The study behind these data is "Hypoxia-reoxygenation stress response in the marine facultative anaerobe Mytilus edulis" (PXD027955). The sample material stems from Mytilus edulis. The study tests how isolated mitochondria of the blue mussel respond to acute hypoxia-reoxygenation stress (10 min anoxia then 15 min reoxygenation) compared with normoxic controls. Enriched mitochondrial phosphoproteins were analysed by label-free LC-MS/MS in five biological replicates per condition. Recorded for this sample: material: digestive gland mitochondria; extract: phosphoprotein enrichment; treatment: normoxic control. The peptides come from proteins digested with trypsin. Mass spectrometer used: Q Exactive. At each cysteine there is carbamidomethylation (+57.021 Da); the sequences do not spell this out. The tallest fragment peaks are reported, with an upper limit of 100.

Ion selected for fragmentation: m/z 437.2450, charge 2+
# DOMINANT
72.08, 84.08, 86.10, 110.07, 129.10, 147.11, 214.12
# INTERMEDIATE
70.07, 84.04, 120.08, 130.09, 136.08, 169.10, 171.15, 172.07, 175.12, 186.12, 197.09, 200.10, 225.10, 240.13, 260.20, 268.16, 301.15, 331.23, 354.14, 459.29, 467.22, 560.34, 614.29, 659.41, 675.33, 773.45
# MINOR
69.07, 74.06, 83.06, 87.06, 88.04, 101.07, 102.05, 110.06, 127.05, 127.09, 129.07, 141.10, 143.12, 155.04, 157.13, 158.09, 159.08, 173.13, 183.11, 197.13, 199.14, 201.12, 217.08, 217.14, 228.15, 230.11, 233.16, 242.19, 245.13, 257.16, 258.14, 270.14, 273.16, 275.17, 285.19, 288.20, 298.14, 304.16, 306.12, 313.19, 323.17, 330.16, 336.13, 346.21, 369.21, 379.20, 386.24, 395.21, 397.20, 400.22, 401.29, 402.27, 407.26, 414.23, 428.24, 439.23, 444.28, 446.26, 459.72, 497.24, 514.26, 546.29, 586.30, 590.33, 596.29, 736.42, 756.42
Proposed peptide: HSEIFLK, 0.99
Mods: none | Formula: C41H64N10O11 | Calculated mass: 872.4756 Da | Precursor error: -0.2 ppm | Cleavages seen: 6 of 6 | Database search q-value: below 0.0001 | From protein: inositol-polyphosphate 5-phosphatase (MEDL_15374, A0A8S3QWF1) | Protein positions: 339-345 | Protein's organism: Mytilus edulis | Precursor neutral mass: 872.475 Da | Stretches of unproven order: none
Peak labels: imm E-H2O = 84.04, imm K-NH3 = 84.08, imm L/I = 86.10, imm E = 102.05, imm H = 110.07, imm F = 120.08, y1-H2O = 129.10, y1-NH3 = 130.09, y1 = 147.11, b2 = 225.10, y2-H2O = 242.19, y2 = 260.20, SEI internal = 330.16, b3-H2O = 336.13, b3 = 354.14, y3 = 407.26, parent-H2O 2+ = 428.24, a4 = 439.23, b4 = 467.22, a5 = 586.30, b5-H2O = 596.29, b5 = 614.29, y6 = 736.42